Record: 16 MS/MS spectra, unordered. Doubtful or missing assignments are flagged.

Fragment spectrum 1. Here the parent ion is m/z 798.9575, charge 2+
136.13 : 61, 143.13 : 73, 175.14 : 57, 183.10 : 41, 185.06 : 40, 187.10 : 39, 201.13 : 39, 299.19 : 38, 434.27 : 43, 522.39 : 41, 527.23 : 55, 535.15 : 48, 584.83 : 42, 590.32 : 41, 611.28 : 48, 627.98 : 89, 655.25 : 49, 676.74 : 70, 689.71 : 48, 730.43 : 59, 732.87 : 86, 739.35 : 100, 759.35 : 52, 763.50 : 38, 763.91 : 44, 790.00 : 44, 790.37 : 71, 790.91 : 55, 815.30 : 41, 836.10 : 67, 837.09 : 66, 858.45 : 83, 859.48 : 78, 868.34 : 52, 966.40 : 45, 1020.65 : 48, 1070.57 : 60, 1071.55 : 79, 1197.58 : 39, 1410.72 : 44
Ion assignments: no ion series assigned
Matches: unassigned

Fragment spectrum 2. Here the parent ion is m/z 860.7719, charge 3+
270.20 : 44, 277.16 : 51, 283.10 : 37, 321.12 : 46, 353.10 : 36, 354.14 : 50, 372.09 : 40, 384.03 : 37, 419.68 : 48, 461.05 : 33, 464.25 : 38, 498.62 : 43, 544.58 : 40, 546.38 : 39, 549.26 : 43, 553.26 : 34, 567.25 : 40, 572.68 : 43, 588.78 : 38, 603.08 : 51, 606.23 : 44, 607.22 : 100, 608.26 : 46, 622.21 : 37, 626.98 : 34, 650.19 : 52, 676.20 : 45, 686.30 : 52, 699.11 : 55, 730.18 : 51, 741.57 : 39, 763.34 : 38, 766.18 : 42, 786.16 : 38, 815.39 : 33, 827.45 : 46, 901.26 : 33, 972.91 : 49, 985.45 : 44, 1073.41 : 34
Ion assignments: no ion series assigned
Matches: unknown

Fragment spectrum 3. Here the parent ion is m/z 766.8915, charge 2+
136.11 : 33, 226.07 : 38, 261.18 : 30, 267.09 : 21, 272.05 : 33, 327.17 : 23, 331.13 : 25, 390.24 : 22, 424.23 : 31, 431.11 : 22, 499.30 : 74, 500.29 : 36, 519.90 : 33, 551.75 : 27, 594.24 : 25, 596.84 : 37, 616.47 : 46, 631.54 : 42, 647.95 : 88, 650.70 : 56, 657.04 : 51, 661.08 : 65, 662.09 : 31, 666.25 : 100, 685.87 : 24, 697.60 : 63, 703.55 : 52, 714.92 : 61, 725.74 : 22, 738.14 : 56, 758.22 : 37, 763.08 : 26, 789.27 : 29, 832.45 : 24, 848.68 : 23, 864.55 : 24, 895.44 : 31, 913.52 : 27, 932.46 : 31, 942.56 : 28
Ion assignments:
y3 +GGK: 261.18
y4 +Y: 424.23
y8: 895.44
b3-18: 390.24
a2: 267.09
precursor-18(2+): 758.22
immonium Y: 136.11
Matches: {"FFITERDTVYGGK": "50%"}

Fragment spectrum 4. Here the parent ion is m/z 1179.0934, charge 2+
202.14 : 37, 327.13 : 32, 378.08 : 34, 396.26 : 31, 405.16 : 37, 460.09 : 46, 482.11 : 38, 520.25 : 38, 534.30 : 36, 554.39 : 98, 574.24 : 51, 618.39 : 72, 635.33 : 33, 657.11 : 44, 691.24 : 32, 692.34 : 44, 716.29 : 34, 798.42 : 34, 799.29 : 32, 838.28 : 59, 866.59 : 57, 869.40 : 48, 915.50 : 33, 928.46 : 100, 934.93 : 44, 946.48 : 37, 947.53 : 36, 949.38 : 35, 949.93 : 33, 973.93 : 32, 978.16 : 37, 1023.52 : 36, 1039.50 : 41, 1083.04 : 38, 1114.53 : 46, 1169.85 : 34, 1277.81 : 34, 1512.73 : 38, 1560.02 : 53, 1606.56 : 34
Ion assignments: no ion series assigned
Matches: no reliable match

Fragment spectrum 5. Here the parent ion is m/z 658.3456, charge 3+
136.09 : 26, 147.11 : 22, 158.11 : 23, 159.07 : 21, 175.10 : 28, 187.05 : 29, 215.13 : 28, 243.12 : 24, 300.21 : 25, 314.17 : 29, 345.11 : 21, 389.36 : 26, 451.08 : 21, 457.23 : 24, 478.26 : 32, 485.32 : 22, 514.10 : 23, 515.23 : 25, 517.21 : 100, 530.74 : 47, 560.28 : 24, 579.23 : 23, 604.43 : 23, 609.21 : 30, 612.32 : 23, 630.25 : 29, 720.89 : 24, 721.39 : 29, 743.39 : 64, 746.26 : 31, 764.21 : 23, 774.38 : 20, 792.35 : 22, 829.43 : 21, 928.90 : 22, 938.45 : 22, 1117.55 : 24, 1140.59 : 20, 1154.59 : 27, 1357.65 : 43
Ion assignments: no ion series assigned
Matches: not identified

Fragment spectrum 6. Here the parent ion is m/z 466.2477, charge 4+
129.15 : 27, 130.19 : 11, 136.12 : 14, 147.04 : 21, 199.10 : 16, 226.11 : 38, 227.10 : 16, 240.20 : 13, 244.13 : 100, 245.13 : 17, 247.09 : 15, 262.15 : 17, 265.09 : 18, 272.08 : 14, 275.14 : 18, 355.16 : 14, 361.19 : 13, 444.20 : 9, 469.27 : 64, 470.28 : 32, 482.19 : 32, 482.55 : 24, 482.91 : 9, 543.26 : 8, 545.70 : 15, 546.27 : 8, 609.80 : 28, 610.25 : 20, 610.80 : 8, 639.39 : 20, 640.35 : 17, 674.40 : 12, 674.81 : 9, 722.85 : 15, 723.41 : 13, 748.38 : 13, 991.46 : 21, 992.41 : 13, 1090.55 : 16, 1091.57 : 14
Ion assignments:
y1 +K: 147.04
y6: 748.38
y9(2+) +DLD: 546.27
b8(2+): 444.20
y1-18: 129.15
Matches: {"TVQSLEIDLDSMRNLK": "60%"}

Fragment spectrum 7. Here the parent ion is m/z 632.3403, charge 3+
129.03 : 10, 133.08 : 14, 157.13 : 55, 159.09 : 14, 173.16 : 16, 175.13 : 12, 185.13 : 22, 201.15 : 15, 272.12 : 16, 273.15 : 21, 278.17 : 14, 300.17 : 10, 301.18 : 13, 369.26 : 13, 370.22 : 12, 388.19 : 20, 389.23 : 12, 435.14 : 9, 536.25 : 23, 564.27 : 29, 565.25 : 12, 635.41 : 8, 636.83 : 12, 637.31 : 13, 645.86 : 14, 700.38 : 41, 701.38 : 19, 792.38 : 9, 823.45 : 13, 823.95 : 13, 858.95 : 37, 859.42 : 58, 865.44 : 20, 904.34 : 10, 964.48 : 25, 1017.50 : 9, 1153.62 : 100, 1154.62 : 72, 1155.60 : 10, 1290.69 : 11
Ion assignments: no ion series assigned
Matches: unidentified

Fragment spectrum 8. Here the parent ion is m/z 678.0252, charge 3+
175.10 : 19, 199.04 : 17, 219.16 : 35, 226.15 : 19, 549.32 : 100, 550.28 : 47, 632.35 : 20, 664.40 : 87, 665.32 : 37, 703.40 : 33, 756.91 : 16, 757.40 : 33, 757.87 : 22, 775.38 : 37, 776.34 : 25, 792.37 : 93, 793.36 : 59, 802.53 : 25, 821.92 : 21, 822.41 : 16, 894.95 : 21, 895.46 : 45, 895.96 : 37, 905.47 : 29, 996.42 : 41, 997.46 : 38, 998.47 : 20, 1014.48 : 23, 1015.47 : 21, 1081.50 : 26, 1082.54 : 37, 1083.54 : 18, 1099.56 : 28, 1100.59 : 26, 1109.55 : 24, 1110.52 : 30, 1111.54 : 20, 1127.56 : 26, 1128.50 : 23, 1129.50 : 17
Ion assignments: no ion series assigned
Matches: not identified

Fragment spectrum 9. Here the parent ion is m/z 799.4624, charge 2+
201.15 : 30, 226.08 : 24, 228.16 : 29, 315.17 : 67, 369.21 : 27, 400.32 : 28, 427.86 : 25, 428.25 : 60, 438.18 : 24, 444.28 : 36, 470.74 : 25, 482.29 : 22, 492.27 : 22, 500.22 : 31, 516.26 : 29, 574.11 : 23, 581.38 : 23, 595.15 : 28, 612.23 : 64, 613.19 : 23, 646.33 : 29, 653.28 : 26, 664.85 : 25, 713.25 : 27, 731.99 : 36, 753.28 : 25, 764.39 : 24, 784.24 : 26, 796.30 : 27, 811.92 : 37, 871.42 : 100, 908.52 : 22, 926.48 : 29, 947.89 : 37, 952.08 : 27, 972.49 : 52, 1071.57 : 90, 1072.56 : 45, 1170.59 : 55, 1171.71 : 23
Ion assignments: no ion series assigned
Matches: no peptide assigned

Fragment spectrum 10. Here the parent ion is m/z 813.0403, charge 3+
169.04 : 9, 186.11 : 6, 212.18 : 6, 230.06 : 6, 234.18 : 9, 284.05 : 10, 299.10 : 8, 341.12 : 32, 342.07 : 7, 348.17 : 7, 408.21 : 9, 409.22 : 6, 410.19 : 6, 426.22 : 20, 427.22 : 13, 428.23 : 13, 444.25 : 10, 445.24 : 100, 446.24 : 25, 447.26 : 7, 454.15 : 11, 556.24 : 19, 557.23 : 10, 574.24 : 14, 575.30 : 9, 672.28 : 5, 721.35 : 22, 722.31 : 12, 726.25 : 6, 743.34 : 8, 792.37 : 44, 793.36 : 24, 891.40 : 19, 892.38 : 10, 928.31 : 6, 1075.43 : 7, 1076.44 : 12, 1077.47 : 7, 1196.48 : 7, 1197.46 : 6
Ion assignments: no ion series assigned
Matches: no reliable match

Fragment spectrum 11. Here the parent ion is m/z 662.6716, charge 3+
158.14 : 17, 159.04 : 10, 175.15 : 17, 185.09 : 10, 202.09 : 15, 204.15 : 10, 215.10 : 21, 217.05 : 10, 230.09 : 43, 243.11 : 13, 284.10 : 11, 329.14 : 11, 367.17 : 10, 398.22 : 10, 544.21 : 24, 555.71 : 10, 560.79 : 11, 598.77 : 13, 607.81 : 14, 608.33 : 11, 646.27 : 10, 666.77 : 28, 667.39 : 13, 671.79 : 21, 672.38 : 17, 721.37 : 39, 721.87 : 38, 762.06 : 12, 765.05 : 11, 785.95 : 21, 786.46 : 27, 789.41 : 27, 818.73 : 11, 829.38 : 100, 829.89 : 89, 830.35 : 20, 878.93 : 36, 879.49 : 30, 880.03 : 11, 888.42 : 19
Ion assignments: no ion series assigned
Matches: no peptide assigned

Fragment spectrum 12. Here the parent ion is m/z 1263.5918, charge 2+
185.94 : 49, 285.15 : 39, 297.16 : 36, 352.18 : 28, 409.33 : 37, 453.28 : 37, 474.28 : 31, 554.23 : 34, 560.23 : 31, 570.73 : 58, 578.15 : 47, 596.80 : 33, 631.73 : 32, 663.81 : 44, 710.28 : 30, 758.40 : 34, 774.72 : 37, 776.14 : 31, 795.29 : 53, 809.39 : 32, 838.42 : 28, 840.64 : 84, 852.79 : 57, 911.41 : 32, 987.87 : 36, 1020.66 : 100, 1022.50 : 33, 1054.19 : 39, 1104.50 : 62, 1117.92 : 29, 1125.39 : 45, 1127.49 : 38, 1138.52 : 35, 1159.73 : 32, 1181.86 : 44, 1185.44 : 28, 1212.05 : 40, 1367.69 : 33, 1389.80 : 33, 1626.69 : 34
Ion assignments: no ion series assigned
Matches: no confident match

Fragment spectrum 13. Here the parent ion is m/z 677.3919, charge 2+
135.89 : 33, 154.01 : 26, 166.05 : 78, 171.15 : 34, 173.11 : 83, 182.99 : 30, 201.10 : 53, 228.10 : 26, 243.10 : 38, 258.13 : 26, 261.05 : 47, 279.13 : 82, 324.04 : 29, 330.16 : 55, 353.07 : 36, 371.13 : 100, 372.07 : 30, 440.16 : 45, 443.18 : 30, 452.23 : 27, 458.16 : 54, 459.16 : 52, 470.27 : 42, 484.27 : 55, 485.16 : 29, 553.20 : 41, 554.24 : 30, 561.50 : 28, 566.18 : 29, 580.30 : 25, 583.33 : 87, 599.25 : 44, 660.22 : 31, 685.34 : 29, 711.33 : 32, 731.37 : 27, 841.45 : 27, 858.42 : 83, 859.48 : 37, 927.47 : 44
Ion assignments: no ion series assigned
Matches: unassigned

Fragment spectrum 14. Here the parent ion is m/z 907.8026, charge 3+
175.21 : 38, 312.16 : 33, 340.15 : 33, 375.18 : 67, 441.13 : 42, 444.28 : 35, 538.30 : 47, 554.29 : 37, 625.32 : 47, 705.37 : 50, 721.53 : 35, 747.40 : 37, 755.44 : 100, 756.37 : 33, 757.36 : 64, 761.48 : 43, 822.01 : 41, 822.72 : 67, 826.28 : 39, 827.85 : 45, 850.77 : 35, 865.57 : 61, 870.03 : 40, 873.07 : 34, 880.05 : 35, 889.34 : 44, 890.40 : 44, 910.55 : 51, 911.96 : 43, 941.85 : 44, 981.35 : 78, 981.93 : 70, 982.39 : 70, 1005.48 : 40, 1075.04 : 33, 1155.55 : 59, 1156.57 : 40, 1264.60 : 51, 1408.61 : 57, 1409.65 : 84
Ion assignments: no ion series assigned
Matches: none found

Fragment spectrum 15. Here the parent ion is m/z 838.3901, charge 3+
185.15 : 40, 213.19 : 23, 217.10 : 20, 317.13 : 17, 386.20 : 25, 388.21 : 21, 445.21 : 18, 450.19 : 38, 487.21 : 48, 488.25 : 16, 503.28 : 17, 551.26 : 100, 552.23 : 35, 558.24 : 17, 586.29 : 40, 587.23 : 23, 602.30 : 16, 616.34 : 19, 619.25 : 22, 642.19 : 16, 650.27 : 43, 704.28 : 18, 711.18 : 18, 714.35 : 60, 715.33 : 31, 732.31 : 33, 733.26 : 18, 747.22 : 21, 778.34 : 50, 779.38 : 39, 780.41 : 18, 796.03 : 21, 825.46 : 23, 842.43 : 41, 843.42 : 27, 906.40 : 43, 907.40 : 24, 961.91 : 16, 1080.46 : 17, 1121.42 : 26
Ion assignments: no ion series assigned
Matches: none found

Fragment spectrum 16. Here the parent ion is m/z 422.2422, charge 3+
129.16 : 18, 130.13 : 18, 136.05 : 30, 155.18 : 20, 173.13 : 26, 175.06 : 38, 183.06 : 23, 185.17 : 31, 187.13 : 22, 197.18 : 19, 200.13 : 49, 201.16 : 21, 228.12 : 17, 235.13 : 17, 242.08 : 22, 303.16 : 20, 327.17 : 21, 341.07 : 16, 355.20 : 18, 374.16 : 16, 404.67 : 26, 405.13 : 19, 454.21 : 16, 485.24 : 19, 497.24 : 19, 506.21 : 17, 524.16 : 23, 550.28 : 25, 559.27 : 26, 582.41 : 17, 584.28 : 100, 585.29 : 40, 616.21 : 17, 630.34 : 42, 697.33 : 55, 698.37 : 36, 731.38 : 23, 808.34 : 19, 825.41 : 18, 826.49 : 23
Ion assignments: no ion series assigned
Matches: no peptide assigned

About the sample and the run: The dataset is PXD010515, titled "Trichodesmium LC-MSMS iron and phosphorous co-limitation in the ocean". Organism: Trichodesmium erythraeum IMS101. Sample details: strain: IMS101. Proteins were cut into peptides with trypsin. The spectra were recorded on Orbitrap Fusion. Fragment m/z values are accurate only to about 0.5.